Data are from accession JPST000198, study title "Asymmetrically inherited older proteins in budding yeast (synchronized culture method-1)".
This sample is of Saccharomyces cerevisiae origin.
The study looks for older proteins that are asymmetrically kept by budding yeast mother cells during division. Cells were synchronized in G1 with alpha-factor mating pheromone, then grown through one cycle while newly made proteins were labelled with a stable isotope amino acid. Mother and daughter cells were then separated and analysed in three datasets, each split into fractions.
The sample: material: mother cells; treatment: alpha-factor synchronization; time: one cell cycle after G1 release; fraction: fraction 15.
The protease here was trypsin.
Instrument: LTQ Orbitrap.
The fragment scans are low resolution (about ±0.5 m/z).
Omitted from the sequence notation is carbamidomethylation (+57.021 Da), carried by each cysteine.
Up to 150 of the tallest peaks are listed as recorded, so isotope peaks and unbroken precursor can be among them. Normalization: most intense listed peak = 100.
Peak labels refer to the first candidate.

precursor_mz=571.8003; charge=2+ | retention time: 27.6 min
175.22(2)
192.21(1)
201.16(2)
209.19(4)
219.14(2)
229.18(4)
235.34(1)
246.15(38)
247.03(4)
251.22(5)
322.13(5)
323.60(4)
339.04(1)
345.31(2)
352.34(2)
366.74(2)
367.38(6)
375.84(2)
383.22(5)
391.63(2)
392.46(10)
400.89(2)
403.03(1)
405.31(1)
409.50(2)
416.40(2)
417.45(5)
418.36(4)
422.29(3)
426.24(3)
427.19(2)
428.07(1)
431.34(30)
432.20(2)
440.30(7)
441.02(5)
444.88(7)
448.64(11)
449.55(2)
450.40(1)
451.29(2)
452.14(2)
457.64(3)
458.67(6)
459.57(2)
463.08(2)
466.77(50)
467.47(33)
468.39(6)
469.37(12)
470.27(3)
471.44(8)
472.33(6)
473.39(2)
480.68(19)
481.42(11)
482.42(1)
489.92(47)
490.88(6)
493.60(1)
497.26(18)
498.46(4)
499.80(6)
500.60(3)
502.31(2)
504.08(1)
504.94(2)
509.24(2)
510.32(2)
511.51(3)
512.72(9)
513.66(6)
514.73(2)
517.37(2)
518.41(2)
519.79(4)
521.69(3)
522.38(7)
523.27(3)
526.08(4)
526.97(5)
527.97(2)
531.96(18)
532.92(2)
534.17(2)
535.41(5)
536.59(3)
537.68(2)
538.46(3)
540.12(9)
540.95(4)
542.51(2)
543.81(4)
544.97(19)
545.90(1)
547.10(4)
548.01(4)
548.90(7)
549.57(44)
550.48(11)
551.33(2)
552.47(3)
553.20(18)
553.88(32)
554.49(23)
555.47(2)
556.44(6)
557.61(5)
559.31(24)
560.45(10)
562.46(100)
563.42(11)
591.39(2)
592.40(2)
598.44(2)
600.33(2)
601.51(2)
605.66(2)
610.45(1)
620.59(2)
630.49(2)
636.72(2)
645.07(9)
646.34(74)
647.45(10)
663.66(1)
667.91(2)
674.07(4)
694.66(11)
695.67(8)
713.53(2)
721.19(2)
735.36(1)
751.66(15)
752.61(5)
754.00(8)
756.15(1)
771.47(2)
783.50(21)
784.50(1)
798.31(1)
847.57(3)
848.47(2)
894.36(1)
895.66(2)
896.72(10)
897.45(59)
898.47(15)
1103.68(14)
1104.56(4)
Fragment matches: 175.22 y(1) +R, 246.15 y(2) +A, 646.34 y(6), 783.50 y(7) +H, 392.46 y(7)++, 497.26 b(4), 897.45 b(8), 469.37 a(4), 562.46 precursor-H2O++, 498.46 b(4) isotope, 647.45 y(6) isotope, 784.50 y(7) isotope, 898.47 b(8) isotope
Potential peptides:
#1 VFLHPTSDAR, 0.99
Modified residues: none
Theoretical neutral mass: 1141.5880 Da
Intensity explained: 30%
Cleavages seen: 4 of 9
Taxon: Saccharomyces cerevisiae
Neutral mass: 1141.586 Da
Residues whose order the peaks leave open: V1-L3, P5-D8